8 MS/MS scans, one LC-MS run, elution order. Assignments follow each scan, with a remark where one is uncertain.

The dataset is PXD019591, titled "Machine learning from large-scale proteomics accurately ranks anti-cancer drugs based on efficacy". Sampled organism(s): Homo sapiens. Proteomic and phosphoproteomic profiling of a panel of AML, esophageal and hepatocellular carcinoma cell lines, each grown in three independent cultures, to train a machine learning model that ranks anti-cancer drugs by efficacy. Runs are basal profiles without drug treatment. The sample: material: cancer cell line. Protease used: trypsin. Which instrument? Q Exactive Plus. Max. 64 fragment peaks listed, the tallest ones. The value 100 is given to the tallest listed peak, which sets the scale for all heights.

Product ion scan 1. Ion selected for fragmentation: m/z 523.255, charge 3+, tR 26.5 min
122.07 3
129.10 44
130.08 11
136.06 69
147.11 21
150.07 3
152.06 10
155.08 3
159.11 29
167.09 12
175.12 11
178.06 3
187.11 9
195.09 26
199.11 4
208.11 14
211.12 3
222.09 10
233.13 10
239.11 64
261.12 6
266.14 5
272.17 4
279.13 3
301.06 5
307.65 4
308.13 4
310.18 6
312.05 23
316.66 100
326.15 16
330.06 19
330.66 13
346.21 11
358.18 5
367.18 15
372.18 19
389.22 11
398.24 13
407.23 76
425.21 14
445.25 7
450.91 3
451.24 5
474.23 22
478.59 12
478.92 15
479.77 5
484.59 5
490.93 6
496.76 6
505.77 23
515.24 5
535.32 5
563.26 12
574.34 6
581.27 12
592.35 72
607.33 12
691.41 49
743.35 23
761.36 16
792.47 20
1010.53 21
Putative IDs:
#1 THSVSS(+79.97)PTVGKPYK - fairly confident, 95%
Monoisotopic mass: 1566.7443 Da; Backbone bonds with an ion: 10 of 13; Protein's organism: Homo sapiens; Order taken from the database: T1-H2, S5-P7
Assigned peaks: 129.10 y1-18, 130.08 y1-17, 147.11 y1, 211.12 a2, 239.11 b2, 308.13 b3-18, 310.18 y2, 326.15 b3, 346.21 y6^2, 389.22 y3-18, 407.23 y3, 425.21 b4, 479.77 y9-98^2, 535.32 y4, 581.27 b11^2, 592.35 y5, 691.41 y6, 792.47 y7

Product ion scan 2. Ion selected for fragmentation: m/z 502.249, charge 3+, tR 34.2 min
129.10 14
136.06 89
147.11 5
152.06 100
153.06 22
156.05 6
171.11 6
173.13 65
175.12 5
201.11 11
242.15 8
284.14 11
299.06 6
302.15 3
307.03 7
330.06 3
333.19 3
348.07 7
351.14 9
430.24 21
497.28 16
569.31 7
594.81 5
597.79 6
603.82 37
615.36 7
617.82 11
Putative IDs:
#1 SLS(+79.97)SGHLQGKPWK - leaning, 80%
#2 SLSS(+79.97)GHLQGKPWK - doubtful, 15%
#3 S(+79.97)LSSGHLQGKPWK - doubtful, 5%
The site of the modification is ambiguous.
Protein's organism: Homo sapiens
Assigned peaks for the leading candidate: 129.10 y1-18, 147.11 y1, 173.13 a2, 333.19 y2, 430.24 y3, 497.28 y8^2, 569.31 y10^2, 603.82 y11-98^2, 615.36 y5

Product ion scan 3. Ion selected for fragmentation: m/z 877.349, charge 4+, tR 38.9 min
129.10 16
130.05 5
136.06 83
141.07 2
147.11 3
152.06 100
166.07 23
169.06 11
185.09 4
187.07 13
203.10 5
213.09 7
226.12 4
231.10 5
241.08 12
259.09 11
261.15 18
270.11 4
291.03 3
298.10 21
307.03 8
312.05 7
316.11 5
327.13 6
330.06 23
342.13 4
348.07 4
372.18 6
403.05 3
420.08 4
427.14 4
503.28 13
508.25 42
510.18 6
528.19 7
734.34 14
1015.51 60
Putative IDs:
#1 EGEETEGS(+79.97)EEDDKENDKTEEMPNDSVLENK - doubtful, 30%
#2 EGEETEGSEEDDKENDKT(+79.97)EEMPNDSVLENK - doubtful, 20%
#3 EGEET(+79.97)EGSEEDDKENDKTEEMPNDSVLENK - doubtful, 10%
The site of the modification is ambiguous.
Assigned peaks for the leading candidate: 129.10 y1-18, 147.11 y1, 169.06 b2-18, 187.07 b2, 261.15 y2, 298.10 b3-18, 316.11 b3, 327.13 internal PND, 372.18 y3-18, 427.14 b4-18, 503.28 y4, 508.25 y9^2, 528.19 b5-18, 1015.51 y9

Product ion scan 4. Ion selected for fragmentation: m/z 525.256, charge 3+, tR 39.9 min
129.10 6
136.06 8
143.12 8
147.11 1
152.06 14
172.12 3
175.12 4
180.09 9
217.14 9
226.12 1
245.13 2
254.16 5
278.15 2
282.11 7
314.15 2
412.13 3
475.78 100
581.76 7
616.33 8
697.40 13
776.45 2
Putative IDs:
#1 MIS(+79.97)PDPRPSPGLAR - fairly confident, 90%
Monoisotopic mass: 1572.7484 Da; Backbone bonds with an ion: 5 of 13; Protein's organism: Homo sapiens; Order taken from the database: M1-I2, P4-D5, P6-R7, P8-A13
Assigned peaks: 175.12 y1, 217.14 a2, 245.13 b2, 254.16 internal PR, 314.15 b3-98, 412.13 b3, 475.78 y9^2, 616.33 y12-98^2, 697.40 y7

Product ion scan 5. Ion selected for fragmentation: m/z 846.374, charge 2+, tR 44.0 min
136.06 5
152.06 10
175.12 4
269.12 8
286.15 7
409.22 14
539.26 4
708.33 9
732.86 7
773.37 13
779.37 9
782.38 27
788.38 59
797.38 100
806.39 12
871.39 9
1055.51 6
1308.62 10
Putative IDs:
#1 ERPSS(+79.97)AIYPSDSFR - tentative, 60%
#2 ERPS(+79.97)SAIYPSDSFR - doubtful, 35%
The site of the modification is ambiguous.
Protein's organism: Homo sapiens
Assigned peaks for the leading candidate: 175.12 y1, 269.12 b2-17, 286.15 b2, 409.22 y3, 539.26 b5-98, 708.33 y6, 732.86 y13-98^2, 797.38 parent-98^2, 871.39 y7, 1055.51 y9, 1308.62 y12-98

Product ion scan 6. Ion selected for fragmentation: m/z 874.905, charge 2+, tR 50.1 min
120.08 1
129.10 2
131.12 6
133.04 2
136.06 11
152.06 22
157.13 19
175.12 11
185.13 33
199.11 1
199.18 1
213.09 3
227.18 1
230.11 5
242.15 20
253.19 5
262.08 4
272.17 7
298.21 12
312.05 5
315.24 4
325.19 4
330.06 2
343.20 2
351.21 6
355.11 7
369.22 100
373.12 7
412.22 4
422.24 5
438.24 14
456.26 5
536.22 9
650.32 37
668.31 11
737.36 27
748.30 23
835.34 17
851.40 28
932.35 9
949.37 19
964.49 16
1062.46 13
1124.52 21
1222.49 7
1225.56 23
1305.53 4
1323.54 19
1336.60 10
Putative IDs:
#1 ALIQTC(+57.02)LNSPDS(+79.97)PPR - confident, 99%
Monoisotopic mass: 1747.7964 Da; Backbone bonds with an ion: 12 of 14; Protein's organism: Homo sapiens; Order taken from the database: A1-L2, P10-D11
Assigned peaks: 133.04 imm(C(cam)), 157.13 a2, 175.12 y1, 185.13 b2, 199.18 internal LI-28, 213.09 internal PD, 227.18 internal LI, 230.11 internal QT, 242.15 internal IQ, 262.08 internal TC(+57.02), 272.17 y2, 298.21 b3, 325.19 internal IQT-18, 343.20 internal IQT, 351.21 y3-18, 369.22 y3, 412.22 internal LNSP, 438.24 y4-98, 536.22 y4, 650.32 y6-98, 737.36 y7-98, 748.30 y6, 835.34 y7, 851.40 y8-98, 932.35 y8-17, 949.37 y8, 964.49 y9-98, 1062.46 y9, 1124.52 y10-98, 1222.49 y10, 1225.56 y11-98, 1305.53 y11-18, 1323.54 y11

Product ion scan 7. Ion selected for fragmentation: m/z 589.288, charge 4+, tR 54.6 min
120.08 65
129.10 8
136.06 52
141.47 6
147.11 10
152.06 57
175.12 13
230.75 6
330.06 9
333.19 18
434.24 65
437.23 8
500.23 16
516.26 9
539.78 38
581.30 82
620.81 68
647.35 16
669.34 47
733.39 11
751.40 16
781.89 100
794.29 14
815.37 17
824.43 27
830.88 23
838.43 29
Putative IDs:
#1 RPMDSLDSRLS(+79.97)PPAGLFTSAR - tentative, 60%
#2 RPMDSLDS(+79.97)RLSPPAGLFTSAR - doubtful, 30%
#3 RPMDS(+79.97)LDSRLSPPAGLFTSAR - doubtful, 5%
The site of the modification is ambiguous.
Protein's organism: Homo sapiens
Assigned peaks for the leading candidate: 120.08 imm(F), 175.12 y1, 333.19 y3, 434.24 y4, 500.23 b4, 581.30 y5, 620.81 b11-98^2, 669.34 b12-98^2, 733.39 y7-18, 751.40 y7, 781.89 b15-98^2, 815.37 b7, 830.88 b15^2, 838.43 b16-98^2

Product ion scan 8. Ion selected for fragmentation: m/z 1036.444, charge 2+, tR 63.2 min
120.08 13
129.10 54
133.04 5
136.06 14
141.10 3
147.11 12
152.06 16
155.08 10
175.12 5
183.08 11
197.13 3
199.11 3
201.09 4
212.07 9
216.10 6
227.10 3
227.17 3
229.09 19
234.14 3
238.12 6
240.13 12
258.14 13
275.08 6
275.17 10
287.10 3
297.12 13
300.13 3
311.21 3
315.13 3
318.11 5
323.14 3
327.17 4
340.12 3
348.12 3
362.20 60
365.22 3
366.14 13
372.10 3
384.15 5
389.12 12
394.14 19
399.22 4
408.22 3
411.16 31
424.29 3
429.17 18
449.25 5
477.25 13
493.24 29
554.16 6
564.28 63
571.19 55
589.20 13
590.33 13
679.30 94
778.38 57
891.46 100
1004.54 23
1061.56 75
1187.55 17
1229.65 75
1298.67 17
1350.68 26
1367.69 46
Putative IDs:
#1 EANNC(+57.02)SS(+79.97)PAGILVDAMSQK - fairly confident, 90%
#2 EANNC(+57.02)S(+79.97)SPAGILVDAMSQK - doubtful, 5%
The site of the modification is ambiguous.
Monoisotopic mass: 2070.8752 Da; Backbone bonds with an ion: 15 of 18; Protein's organism: Homo sapiens; Order taken from the database: E1-A2, S6-S7, P8-A9
Assigned peaks for the leading candidate: 129.10 y1-18, 133.04 imm(C(cam)), 147.11 y1, 183.08 b2-18, 201.09 b2, 216.10 internal SQ, 227.17 internal IL, 229.09 internal NN, 258.14 y2-17, 275.08 internal NC(+57.02), 275.17 y2, 297.12 b3-18, 300.13 internal ANN, 315.13 b3, 318.11 internal DAM, 362.20 y3, 389.12 internal NNC(+57.02), 399.22 internal LVDA, 411.16 b4-18, 429.17 b4, 493.24 y4, 564.28 y5, 571.19 b5-18, 589.20 b5, 679.30 y6, 778.38 y7, 891.46 y8, 1004.54 y9, 1061.56 y10, 1229.65 y12, 1298.67 y13-98